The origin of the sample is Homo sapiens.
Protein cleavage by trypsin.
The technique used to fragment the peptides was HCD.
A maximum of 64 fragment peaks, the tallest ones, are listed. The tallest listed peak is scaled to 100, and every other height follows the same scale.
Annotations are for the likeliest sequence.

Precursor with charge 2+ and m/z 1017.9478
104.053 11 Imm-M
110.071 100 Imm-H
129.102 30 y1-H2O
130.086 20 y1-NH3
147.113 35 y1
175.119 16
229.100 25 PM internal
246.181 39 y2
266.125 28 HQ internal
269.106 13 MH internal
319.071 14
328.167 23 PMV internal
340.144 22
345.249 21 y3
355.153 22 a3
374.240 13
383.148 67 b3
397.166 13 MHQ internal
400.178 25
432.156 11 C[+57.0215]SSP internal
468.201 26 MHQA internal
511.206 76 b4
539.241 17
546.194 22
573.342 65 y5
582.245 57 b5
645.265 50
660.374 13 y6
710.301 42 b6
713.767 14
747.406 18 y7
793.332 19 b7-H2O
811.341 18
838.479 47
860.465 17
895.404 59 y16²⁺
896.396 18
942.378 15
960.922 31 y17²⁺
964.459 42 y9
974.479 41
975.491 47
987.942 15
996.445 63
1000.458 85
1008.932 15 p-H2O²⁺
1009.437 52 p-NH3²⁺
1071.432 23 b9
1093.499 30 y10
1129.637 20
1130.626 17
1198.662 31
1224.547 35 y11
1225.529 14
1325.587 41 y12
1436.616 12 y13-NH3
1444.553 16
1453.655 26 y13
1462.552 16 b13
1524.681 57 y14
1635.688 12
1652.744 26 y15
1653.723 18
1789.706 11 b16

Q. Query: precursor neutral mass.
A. Result 2033.881 Da; calc: (m/z − 1.00728) × 2.

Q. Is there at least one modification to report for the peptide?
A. Yes, this peptide carries carbamylation on the N-terminus and carbamidomethylation on C11.

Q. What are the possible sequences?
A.
1. [+43.0058]-AMHQAQTMEGC[+57.0215]SSPMVVK, 99%

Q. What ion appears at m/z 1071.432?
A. Ion b9 is the peak at m/z 1071.432: the first 9 residues (AMHQAQTME), charge 1+.

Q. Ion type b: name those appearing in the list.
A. b3, b4, b5, b6, b9, b13 and b16.